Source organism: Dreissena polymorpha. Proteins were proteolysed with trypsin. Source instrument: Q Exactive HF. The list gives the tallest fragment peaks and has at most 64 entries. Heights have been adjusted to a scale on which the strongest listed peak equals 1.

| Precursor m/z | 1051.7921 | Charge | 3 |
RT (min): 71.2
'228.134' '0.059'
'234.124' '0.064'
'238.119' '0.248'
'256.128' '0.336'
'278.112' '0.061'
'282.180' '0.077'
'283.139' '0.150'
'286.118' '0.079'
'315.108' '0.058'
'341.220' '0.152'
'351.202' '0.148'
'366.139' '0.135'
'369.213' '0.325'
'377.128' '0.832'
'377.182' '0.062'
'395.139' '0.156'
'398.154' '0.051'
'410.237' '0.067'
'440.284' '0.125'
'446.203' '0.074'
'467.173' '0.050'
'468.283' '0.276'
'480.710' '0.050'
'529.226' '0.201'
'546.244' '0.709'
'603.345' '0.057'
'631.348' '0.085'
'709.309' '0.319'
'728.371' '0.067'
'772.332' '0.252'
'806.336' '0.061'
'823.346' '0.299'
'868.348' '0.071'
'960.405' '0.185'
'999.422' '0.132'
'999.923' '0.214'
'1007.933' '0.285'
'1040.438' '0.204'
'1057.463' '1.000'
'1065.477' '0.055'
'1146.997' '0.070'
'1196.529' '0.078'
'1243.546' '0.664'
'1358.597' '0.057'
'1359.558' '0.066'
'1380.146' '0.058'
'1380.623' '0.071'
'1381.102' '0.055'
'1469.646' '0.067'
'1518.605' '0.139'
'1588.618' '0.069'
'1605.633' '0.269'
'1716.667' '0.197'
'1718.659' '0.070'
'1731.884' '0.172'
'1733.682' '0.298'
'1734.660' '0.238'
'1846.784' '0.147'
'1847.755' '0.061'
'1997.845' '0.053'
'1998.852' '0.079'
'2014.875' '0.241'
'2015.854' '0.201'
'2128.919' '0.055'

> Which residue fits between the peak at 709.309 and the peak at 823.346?
Gap 114.037: asparagine (N), residue mass 114.043.

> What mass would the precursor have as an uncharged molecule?
In daltons, 3152.354, from (m/z − 1.00728) × 3.

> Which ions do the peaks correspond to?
[(238.119, "internal-PGT-H2O"), (256.128, "internal-PGT"), (278.112, "internal-YN"), (282.180, "internal-PAI"), (283.139, "internal-NPA"), (369.213, "internal-PGTL"), (377.128, "b3-H2O"), (377.182, "internal-VYN"), (395.139, "b3"), (410.237, "internal-PAIQ"), (446.203, "internal-YNPA"), (468.283, "internal-PGTLV"), (480.710, "y7(2+)"), (529.226, "y8(2+)"), (546.244, "y4"), (631.348, "internal-PGTLVY"), (709.309, "y5"), (806.336, "y6-NH3"), (823.346, "y6"), (960.405, "y7"), (999.422, "y16-NH3(2+)"), (999.923, "y16-NH3(2+) iso1"), (1007.933, "y16(2+)"), (1040.438, "y8-NH3"), (1057.463, "y8"), (1243.546, "y9"), (1358.597, "y10"), (1380.146, "y23(2+)"), (1518.605, "y11"), (1588.618, "y12-NH3"), (1605.633, "y12"), (1716.667, "y13-NH3"), (1733.682, "y13"), (1846.784, "y14"), (1997.845, "y16-NH3"), (1998.852, "y16-NH3 iso1"), (2014.875, "y16"), (2128.919, "y17")]

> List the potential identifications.
FSC[Carbamidomethyl]PGTLVYNPAIQSC[Carbamidomethyl]DWPHNYPC[Carbamidomethyl]RN - 0.90

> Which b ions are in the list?
b3.

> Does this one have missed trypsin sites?
1 in total, after R25.

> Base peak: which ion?
m/z 1057.463 is assigned as y8, that is, the last 8 residues (PHNYPCRN), charge 1+.

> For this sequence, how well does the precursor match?
The deviation from the calculated m/z of 1051.7970 is -4.6 ppm.